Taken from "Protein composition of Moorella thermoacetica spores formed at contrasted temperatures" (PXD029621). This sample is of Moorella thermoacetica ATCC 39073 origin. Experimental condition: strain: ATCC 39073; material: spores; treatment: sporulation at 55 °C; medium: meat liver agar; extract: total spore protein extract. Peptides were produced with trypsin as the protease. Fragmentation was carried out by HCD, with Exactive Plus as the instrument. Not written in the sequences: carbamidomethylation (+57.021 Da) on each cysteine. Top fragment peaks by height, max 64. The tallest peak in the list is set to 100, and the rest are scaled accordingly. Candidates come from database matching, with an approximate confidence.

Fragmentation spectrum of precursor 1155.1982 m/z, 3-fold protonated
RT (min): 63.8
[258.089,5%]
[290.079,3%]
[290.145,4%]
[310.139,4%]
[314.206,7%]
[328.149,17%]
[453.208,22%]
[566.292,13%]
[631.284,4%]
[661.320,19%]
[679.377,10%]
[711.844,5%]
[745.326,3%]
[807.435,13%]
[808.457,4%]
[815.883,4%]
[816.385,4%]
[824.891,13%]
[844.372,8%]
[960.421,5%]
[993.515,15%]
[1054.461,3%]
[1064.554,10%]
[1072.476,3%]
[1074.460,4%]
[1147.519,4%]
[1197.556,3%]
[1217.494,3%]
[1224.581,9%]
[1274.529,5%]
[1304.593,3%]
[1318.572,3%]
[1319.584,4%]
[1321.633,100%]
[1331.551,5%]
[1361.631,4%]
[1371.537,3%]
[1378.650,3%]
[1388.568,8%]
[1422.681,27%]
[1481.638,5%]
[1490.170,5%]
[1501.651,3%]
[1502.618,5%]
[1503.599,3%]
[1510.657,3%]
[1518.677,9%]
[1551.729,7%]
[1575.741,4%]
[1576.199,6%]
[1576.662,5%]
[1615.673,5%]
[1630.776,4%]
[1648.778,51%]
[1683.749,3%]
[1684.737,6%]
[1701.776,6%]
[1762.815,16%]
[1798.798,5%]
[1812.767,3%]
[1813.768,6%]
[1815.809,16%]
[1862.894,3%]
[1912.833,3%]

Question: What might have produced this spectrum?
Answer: SILNGPCGGSQGGKCEVNPETPCAWQLIYDR
Confidence: 99%
Not ruled out: none close

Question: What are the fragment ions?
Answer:
258.089: int. PC
290.079: int. CE
290.145: y2
310.139: int. PET-18
314.206: b3
328.149: int. PET
453.208: y3
566.292: y4
661.320: y10(2+)
679.377: y5
711.844: y11(2+)
807.435: y6
815.883: y13-18(2+)
816.385: y13-17(2+)
824.891: y13(2+)
993.515: y7
1054.461: b11-17
1064.554: y8
1224.581: y9
1304.593: y22(2+)
1321.633: y10
1361.631: y24(2+)
1422.681: y11
1481.638: y26-17(2+)
1490.170: y26(2+)
1518.677: y27(2+)
1551.729: y12
1630.776: y13-18
1648.778: y13
1683.749: b17-18
1684.737: b17-17
1701.776: b17
1762.815: y14
1798.798: b18-17
1815.809: b18

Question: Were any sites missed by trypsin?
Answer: 1 left uncut: after K14.

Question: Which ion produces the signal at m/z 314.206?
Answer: The ion at m/z 314.206 is b3, corresponding to the first 3 residues (SIL), charge 1+.